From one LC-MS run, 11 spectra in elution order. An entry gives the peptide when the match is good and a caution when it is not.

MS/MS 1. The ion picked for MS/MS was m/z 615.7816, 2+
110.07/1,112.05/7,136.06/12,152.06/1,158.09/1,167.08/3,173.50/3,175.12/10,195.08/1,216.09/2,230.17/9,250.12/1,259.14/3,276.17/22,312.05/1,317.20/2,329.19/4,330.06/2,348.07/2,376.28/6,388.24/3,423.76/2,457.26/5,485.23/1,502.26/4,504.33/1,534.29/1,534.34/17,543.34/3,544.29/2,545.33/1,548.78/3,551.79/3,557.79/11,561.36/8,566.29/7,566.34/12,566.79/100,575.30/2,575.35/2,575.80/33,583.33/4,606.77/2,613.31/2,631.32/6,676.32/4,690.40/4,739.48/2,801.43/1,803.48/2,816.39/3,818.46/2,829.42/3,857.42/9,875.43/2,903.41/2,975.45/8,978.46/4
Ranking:
1. (+229.16)-SAS(+79.97)SSPETR	0.98
Cleavages seen: 6 of 8; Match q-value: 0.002; Protein: Serine/arginine repetitive matrix protein 2 (SRRM2, Q9UQ35); Taxon: Homo sapiens; Observed mass: 1229.549 Da
What each peak is: 158.09 [y1-NH3], 175.12 [y1], 230.17 [intact tag], 259.14 [y2-NH3], 276.17 [y2], 317.20 [b1], 388.24 [b2], 457.26 [b3-H3PO4], 485.23 [y4-NH3], 502.26 [y4], 544.29 [b4-H3PO4], 566.79 [p-H3PO4++], 606.77 [p-H2O++], 631.32 [b5-H3PO4], 676.32 [y6], 816.39 [y8-H3PO4], 857.42 [b7-H3PO4]

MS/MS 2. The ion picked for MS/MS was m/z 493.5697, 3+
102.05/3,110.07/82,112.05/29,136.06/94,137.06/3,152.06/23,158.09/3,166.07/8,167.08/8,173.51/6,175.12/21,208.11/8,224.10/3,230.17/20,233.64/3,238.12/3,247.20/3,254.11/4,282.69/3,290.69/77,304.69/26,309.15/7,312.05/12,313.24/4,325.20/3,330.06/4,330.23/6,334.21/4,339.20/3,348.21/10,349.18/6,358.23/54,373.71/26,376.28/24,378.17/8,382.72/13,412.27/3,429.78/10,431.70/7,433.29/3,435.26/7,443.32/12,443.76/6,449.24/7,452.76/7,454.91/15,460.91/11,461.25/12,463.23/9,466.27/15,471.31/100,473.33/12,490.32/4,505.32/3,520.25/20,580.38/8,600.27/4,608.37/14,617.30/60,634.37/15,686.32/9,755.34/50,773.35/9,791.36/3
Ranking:
1. (+229.16)-QLHSS(+79.97)PGNSSR	0.90
2. (+229.16)-QLHS(+79.97)SPGNSSR	0.10
Cleavages seen: 9 of 10; Protein: Beta/gamma crystallin domain-containing protein 1 (CRYBG1, Q9Y4K1); Taxon: Homo sapiens; Observed mass: 1477.687 Da
What each peak is under the best match: 110.07 [imm(H)], 158.09 [y1-NH3], 175.12 [y1], 230.17 [intact tag], 304.69 [b3++], 309.15 [y6++], 330.23 [a1], 339.20 [b4-H2O++], 348.21 [b4++], 349.18 [y3], 358.23 [b1], 382.72 [b5-H3PO4++], 431.70 [b5++], 443.32 [a2], 460.91 [p-H3PO4+++], 461.25 [p-H3PO4+++ isotope], 463.23 [y4], 471.31 [b2], 520.25 [y5], 580.38 [a3], 600.27 [y6-NH3], 608.37 [b3], 617.30 [y6], 686.32 [y7-H3PO4], 773.35 [y8-H3PO4]

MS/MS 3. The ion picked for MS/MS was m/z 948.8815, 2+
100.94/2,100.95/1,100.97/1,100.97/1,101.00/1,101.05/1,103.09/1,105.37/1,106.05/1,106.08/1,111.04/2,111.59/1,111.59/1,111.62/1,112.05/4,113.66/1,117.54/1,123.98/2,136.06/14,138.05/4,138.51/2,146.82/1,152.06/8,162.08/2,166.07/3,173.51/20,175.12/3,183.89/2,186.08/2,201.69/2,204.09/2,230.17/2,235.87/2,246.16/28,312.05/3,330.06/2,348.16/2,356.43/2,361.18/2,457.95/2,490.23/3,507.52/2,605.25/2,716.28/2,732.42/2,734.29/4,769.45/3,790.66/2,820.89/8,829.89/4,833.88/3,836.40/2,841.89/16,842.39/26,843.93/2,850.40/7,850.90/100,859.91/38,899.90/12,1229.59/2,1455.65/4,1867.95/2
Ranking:
1. (+229.16)-AS(+79.97)VRGSS(+79.97)EEDEDAR	0.45
2. (+229.16)-ASVRGS(+79.97)S(+79.97)EEDEDAR	0.45
3. (+229.16)-AS(+79.97)VRGS(+79.97)SEEDEDAR	0.05
Protein: LEM domain-containing protein 2 (LEMD2, Q8NC56); Taxon: Homo sapiens; Observed mass: 1895.748 Da
What each peak is under the best match: 175.12 [y1], 230.17 [intact tag], 246.16 [y2], 361.18 [y3], 490.23 [y4], 605.25 [y5], 716.28 [y6-H2O], 734.29 [y6], 769.45 [b6-H3PO4], 850.40 [b6-NH3], 899.90 [p-H3PO4++]

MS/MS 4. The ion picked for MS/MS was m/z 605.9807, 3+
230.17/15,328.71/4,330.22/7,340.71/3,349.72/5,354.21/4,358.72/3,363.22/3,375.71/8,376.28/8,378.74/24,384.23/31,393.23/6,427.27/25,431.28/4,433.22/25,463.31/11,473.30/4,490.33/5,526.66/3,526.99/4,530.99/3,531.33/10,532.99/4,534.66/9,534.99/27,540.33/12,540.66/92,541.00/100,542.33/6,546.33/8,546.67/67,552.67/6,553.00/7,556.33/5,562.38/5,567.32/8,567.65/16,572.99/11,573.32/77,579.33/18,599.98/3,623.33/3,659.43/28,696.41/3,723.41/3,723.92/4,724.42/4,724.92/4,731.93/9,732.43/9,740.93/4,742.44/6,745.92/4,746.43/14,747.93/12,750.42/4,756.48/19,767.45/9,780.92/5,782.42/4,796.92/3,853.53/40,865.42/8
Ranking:
1. (+229.16)-SRS(+79.97)RS(+79.97)PPPVSK(+229.16)	0.85
2. (+229.16)-S(+79.97)RSRS(+79.97)PPPVSK(+229.16)	0.10
Cleavages seen: 7 of 10; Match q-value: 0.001; Protein: Serine/arginine-rich splicing factor 2 (SRSF2, Q01130); Taxon: Homo sapiens; Observed mass: 1814.920 Da
What each peak is under the best match: 230.17 [intact tag], 330.22 [y4++], 349.72 [b4-H3PO4++], 376.28 [y1], 378.74 [y5++], 427.27 [y6++], 433.22 [b5-H3PO4++], 463.31 [y2], 473.30 [b2], 542.33 [b3-H3PO4], 562.38 [y3], 573.32 [p-H3PO4+++], 599.98 [p-H2O+++], 623.33 [y9-H3PO4++], 659.43 [y4], 756.48 [y5], 853.53 [y6], 865.42 [b5-H3PO4]

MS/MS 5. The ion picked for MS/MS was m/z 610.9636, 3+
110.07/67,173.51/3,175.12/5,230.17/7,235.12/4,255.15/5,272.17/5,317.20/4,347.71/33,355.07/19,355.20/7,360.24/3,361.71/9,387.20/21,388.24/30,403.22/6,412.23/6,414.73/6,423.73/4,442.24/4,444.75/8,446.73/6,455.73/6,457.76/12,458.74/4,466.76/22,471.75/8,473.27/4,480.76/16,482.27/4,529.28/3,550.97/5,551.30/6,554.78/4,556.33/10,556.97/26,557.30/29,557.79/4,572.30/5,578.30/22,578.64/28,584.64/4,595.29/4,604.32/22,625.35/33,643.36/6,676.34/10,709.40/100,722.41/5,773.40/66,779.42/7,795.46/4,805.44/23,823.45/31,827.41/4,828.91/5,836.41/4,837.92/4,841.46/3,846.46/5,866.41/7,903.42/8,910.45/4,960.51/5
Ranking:
1. (+229.16)-SAPAS(+79.97)PTHPGLM(+15.99)SPR	0.99
Cleavages seen: 9 of 14; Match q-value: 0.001; Protein: Forkhead box protein K1 (FOXK1, P85037); Taxon: Homo sapiens; Observed mass: 1829.869 Da
What each peak is: 110.07 [imm(H)], 175.12 [y1], 230.17 [intact tag], 235.12 [internal HP], 255.15 [y2-NH3], 272.17 [y2], 317.20 [b1], 355.20 [y7-CH4SO++], 360.24 [a2], 387.20 [y7++], 388.24 [b2], 423.73 [y8-CH4SO++], 442.24 [y4-CH4SO], 446.73 [y8-H2O++], 455.73 [y8++], 480.76 [b8-H3PO4++], 529.28 [b9-H3PO4++], 554.78 [y10++], 556.33 [b4], 557.79 [b10-H3PO4++], 578.30 [p-H3PO4+++], 578.64 [p-H3PO4+++ isotope], 625.35 [b5-H3PO4], 676.34 [y6], 709.40 [y7-CH4SO], 722.41 [b6-H3PO4], 773.40 [y7], 823.45 [b7-H3PO4], 846.46 [y8-CH4SO], 903.42 [b7-H2O], 910.45 [y8], 960.51 [b8-H3PO4]

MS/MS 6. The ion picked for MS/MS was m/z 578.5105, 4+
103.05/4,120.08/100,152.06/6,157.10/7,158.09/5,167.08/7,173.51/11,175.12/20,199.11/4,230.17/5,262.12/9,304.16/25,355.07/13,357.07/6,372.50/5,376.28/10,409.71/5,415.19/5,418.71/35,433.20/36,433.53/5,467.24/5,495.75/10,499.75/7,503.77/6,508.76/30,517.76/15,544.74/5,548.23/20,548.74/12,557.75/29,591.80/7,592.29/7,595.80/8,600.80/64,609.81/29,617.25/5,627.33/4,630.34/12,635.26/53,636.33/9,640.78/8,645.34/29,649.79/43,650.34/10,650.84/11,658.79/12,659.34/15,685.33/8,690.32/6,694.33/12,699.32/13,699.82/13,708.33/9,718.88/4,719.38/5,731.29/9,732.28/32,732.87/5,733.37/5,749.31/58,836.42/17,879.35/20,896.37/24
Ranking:
1. (+229.16)-ERDHS(+79.97)PTPSVFNSDEER	0.99
Cleavages seen: 9 of 16; Protein: Pre-mRNA 3'-end-processing factor FIP1 (FIP1L1, Q6UN15); Taxon: Homo sapiens; Observed mass: 2310.013 Da
What each peak is: 120.08 [imm(F)], 158.09 [y1-NH3], 175.12 [y1], 199.11 [internal PT], 230.17 [intact tag], 262.12 [internal FN], 304.16 [y2], 415.19 [y3-H2O], 418.71 [b5-H3PO4++], 433.20 [y3], 467.24 [b6-H3PO4++], 517.76 [b7-H3PO4++], 548.23 [y4], 557.75 [b7-H2O++], 609.81 [b9-H3PO4++], 617.25 [y5-H2O], 630.34 [b3], 635.26 [y5], 649.79 [b9-H2O++], 658.79 [b9++], 659.34 [b10-H3PO4++], 699.32 [b10-H2O++], 699.82 [b10-H2O++ isotope], 708.33 [b10++], 731.29 [y6-H2O], 732.28 [y6-NH3], 732.87 [b11-H3PO4++], 733.37 [b11-H3PO4++ isotope], 749.31 [y6], 836.42 [b5-H3PO4], 879.35 [y7-NH3], 896.37 [y7]

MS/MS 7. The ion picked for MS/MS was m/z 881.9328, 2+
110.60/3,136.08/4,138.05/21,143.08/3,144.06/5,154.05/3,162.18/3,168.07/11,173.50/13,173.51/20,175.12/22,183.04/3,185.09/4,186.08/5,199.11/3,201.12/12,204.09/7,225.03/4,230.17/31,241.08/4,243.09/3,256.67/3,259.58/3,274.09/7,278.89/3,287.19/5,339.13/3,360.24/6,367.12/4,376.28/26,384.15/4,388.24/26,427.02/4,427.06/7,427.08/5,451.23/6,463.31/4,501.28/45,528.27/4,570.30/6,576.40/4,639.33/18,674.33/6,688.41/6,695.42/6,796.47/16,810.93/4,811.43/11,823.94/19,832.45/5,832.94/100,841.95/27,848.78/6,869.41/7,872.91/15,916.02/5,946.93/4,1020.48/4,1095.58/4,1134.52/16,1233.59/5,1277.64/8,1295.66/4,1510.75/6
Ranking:
1. (+229.16)-GTPPLTPSDS(+79.97)PQTR	0.99
Cleavages seen: 7 of 13; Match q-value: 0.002; Protein: Zinc finger CCHC domain-containing protein 8 (ZCCHC8, Q6NZY4); Taxon: Homo sapiens; Observed mass: 1761.851 Da
What each peak is: 175.12 [y1], 185.09 [internal PS], 199.11 [internal TP], 230.17 [intact tag], 287.19 [b1], 360.24 [a2], 388.24 [b2], 501.28 [y4], 570.30 [y5-H3PO4], 639.33 [y12-H3PO4++], 695.42 [b5], 796.47 [b6], 832.94 [p-H3PO4++], 869.41 [y8-H3PO4], 1095.58 [b9], 1277.64 [y12-H3PO4]

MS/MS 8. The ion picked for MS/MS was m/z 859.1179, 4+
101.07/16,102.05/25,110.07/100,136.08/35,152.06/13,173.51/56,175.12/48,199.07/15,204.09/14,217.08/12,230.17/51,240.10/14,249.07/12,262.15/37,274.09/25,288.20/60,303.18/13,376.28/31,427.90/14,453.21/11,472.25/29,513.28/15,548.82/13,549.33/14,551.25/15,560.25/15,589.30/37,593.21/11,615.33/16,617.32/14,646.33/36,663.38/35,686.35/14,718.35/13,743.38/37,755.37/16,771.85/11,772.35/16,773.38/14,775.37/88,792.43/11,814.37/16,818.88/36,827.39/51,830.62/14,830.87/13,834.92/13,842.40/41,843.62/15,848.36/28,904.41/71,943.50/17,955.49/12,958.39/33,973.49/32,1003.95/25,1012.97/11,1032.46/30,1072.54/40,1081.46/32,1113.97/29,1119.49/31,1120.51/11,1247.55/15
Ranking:
1. (+229.16)-ETEGEEQSQYM(+15.99)HVGSC(+57.02)QHLSSS(+79.97)AEELR	0.90
2. (+229.16)-ETEGEEQSQYM(+15.99)HVGSC(+57.02)QHLSS(+79.97)SAEELR	0.10
Cleavages seen: 11 of 26; Protein: Potassium voltage-gated channel subfamily A member 3 (KCNA3, P22001); Taxon: Homo sapiens; Observed mass: 3432.442 Da
What each peak is under the best match: 101.07 [imm(Q)], 102.05 [imm(E)], 110.07 [imm(H)], 136.08 [imm(Y)], 175.12 [y1], 230.17 [intact tag], 288.20 [y2], 589.30 [b3], 617.32 [y5], 646.33 [b4], 686.35 [y6-H3PO4], 771.85 [y14-H3PO4++], 772.35 [y14-H3PO4++ isotope], 773.38 [y7-H3PO4], 775.37 [b5], 904.41 [b6], 958.39 [y8], 973.49 [y9-H3PO4], 1032.46 [b7], 1119.49 [b8], 1247.55 [b9]

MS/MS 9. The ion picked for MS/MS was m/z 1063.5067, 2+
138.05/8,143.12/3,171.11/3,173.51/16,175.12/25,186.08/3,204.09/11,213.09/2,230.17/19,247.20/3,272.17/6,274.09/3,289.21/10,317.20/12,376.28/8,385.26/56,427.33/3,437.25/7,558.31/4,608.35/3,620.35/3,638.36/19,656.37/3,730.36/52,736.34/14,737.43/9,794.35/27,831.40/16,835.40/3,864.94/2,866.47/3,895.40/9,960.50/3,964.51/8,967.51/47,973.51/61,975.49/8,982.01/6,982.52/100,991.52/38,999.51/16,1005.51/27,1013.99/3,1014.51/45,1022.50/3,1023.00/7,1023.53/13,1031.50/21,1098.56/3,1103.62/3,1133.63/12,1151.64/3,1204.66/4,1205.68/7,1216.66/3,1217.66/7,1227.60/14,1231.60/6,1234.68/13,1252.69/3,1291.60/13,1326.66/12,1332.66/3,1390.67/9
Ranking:
1. (+229.16)-SM(+15.99)GTGDTPGLEVPSS(+79.97)PLR	0.85
Cleavages seen: 7 of 17; Protein: Zinc finger C3HC-type protein 1 (ZC3HC1, Q86WB0); Taxon: Homo sapiens; Observed mass: 2124.999 Da
What each peak is: 175.12 [y1], 230.17 [intact tag], 289.21 [a1], 317.20 [b1], 385.26 [y3], 558.31 [b4-CH4SO], 638.36 [y6-H3PO4], 730.36 [b6-CH4SO], 736.34 [y6], 737.43 [y7-H3PO4], 794.35 [b6], 831.40 [b7-CH4SO], 835.40 [y7], 866.47 [y8-H3PO4], 895.40 [b7], 1014.51 [p-H3PO4++], 1031.50 [p-CH4SO++], 1098.56 [b10-CH4SO], 1133.63 [y11-H3PO4], 1227.60 [b11-CH4SO], 1231.60 [y11], 1234.68 [y12-H3PO4], 1291.60 [b11], 1326.66 [b12-CH4SO], 1332.66 [y12], 1390.67 [b12]

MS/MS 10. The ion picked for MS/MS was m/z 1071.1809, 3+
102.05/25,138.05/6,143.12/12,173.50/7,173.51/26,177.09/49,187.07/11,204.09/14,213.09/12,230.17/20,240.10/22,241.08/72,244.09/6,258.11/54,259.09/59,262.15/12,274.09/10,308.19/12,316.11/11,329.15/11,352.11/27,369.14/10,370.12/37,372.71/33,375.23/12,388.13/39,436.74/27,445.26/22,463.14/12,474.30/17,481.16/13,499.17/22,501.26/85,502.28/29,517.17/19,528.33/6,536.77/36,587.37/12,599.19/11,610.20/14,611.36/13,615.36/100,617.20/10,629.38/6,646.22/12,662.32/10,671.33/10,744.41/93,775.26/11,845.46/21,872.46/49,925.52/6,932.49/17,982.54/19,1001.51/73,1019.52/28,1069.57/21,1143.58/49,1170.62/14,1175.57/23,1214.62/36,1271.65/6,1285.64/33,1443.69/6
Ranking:
1. (+229.16)-ALNTTDSSSS(+79.97)PSLADGIDTSGGGSIHVISR	0.75
2. (+229.16)-ALNTTDSSS(+79.97)SPSLADGIDTSGGGSIHVISR	0.10
3. (+229.16)-ALNTTDSSSSPS(+79.97)LADGIDTSGGGSIHVISR	0.10
Protein: Nuclear receptor subfamily 2 group C member 2 (NR2C2, P49116); Taxon: Homo sapiens; Observed mass: 3210.521 Da
What each peak is under the best match: 230.17 [intact tag], 244.09 [internal ADG], 262.15 [y2], 375.23 [y3], 474.30 [y4], 528.33 [b3], 611.36 [y5], 629.38 [b4], 845.46 [b6], 925.52 [y9], 932.49 [b7], 982.54 [y10], 1001.51 [b8-H2O], 1019.52 [b8], 1069.57 [y11], 1170.62 [y12], 1175.57 [b10-H3PO4], 1285.64 [y13]

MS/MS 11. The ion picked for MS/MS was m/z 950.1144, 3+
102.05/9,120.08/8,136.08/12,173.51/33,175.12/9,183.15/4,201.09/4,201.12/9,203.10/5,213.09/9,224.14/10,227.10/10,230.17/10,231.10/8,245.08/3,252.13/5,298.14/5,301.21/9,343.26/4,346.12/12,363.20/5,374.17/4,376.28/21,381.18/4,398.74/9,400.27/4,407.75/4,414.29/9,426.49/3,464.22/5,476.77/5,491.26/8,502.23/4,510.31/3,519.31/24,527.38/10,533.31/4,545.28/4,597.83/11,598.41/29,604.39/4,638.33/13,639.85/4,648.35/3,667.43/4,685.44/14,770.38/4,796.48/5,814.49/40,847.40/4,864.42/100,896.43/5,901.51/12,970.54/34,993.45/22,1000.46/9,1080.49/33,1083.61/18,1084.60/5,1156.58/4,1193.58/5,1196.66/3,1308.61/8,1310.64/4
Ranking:
1. (+229.16)-AILASESS(+79.97)IETEDLSEPEFQSTR	0.90
2. (+229.16)-AILASESSIET(+79.97)EDLSEPEFQSTR	0.05
Cleavages seen: 17 of 22; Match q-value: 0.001; Protein: KICSTOR complex protein SZT2 (SZT2, Q5T011); Taxon: Homo sapiens; Observed mass: 2847.321 Da
What each peak is under the best match: 102.05 [imm(E)], 120.08 [imm(F)], 175.12 [y1], 201.12 [internal LS], 203.10 [internal ET-CO], 213.09 [internal ET-H2O], 227.10 [internal EP], 230.17 [intact tag], 231.10 [internal ET], 245.08 [internal ED], 301.21 [b1], 346.12 [internal TED], 363.20 [y3], 374.17 [internal PEF], 414.29 [b2], 464.22 [internal FQST], 491.26 [y4], 502.23 [internal PEFQ], 527.38 [b3], 598.41 [b4], 638.33 [y5], 667.43 [b5-H2O], 685.44 [b5], 796.48 [b6-H2O], 814.49 [b6], 847.40 [y7-NH3], 864.42 [y7], 901.51 [b7], 970.54 [b8-H3PO4], 993.45 [y8], 1080.49 [y9], 1083.61 [b9-H3PO4], 1193.58 [y10], 1308.61 [y11], 1310.64 [b10]

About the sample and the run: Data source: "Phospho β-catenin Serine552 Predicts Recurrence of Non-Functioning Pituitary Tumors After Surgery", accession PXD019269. Source organism: Homo sapiens. Experimental condition: material: pituitary tumour tissue; clinical group: non-functioning pituitary tumour; extract: TiO2 phosphopeptide enrichment; tmt channels: non-invasive/non-recurrent (126), invasive (127, 129), recurrent (130); fraction: bRPLC fraction 10. Proteins were proteolysed with trypsin. Instrument used: LTQ Orbitrap. Fragmentation used: HCD.